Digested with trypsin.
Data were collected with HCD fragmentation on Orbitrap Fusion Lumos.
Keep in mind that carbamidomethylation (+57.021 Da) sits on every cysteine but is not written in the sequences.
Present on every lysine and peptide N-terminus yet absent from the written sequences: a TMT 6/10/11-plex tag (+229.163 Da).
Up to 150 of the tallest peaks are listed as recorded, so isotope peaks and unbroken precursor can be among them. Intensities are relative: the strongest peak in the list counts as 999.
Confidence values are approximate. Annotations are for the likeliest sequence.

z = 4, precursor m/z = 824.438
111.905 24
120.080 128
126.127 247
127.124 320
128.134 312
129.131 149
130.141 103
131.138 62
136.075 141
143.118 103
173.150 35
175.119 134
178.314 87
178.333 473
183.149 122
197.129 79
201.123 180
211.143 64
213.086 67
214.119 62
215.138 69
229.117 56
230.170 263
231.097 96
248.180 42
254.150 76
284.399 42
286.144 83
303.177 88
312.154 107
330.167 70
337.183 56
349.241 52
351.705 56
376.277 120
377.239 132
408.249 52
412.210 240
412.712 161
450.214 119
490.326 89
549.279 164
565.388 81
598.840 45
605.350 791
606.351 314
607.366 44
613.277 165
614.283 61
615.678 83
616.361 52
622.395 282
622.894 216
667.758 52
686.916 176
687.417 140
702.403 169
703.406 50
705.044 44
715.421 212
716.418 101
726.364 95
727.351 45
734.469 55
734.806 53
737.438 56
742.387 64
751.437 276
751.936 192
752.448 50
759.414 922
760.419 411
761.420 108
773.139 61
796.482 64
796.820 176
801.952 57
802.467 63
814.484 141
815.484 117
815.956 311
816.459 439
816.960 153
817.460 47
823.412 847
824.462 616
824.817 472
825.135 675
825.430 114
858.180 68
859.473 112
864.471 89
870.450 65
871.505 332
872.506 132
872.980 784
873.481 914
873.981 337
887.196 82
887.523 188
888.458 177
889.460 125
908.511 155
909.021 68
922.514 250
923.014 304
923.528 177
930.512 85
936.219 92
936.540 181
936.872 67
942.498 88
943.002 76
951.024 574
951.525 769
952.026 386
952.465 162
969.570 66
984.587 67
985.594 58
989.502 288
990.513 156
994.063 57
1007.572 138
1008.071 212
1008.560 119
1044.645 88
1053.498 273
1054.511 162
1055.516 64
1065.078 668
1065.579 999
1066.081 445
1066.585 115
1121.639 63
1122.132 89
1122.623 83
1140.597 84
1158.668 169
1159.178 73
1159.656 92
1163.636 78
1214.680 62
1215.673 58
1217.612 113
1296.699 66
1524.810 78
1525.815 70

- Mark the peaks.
  m/z 175.12: y1
m/z 303.18: y2
m/z 450.21: y3
m/z 613.28: y4
m/z 726.36: y5
m/z 412.21: y6^2+
m/z 952.47: y7
m/z 1053.50: y8
m/z 377.24: b1
m/z 490.33: b2
m/z 605.35: b3
m/z 702.40: b4
m/z 622.40: b7^2+
m/z 686.92: b8^2+
m/z 751.44: b9^2+
m/z 815.96: b10^2+
m/z 872.98: b11^2+
m/z 922.51: b12^2+
m/z 951.02: b13^2+
m/z 1007.57: b14^2+
m/z 1065.08: b15^2+
m/z 549.28: y4-CH4SO
m/z 759.41: y6-CH4SO
m/z 888.46: y7-CH4SO
m/z 989.50: y8-CH4SO
m/z 1217.61: y10-CH4SO
m/z 864.47: b11-NH3^2+
m/z 1163.64: b17-NH3^2+
m/z 349.24: a1
m/z 312.15: DIT-H2O internal
m/z 330.17: DIT internal
m/z 120.08: Imm-F
m/z 136.08: Imm-Y
m/z 230.17: tag ion
m/z 126.13: reporter
m/z 127.12: reporter
m/z 128.13: reporter
m/z 129.13: reporter
m/z 130.14: reporter
m/z 131.14: reporter
m/z 412.71: y6^2+ isotope
m/z 606.35: b3 isotope
m/z 614.28: y4 isotope
m/z 622.89: b7^2+ isotope
m/z 687.42: b8^2+ isotope
m/z 703.41: b4 isotope
m/z 751.94: b9^2+ isotope
m/z 760.42: y6-CH4SO isotope
m/z 761.42: y6-CH4SO 2nd isotope
m/z 816.46: b10^2+ isotope
m/z 816.96: b10^2+ 2nd isotope
m/z 817.46: b10^2+ 3rd isotope
m/z 873.48: b11^2+ isotope
m/z 873.98: b11^2+ 2nd isotope
m/z 889.46: y7-CH4SO isotope
m/z 923.01: b12^2+ isotope
m/z 951.53: b13^2+ isotope
m/z 952.03: b13^2+ 2nd isotope
m/z 990.51: y8-CH4SO isotope
m/z 1008.07: b14^2+ isotope
m/z 1054.51: y8 isotope
m/z 1055.52: y8 2nd isotope
m/z 1065.58: b15^2+ isotope
m/z 1066.08: b15^2+ 2nd isotope
m/z 1066.59: b15^2+ 3rd isotope

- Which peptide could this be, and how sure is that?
  1) FIDPLAKEEENVGIDITEPLYM[+15.9949]QR [near certain]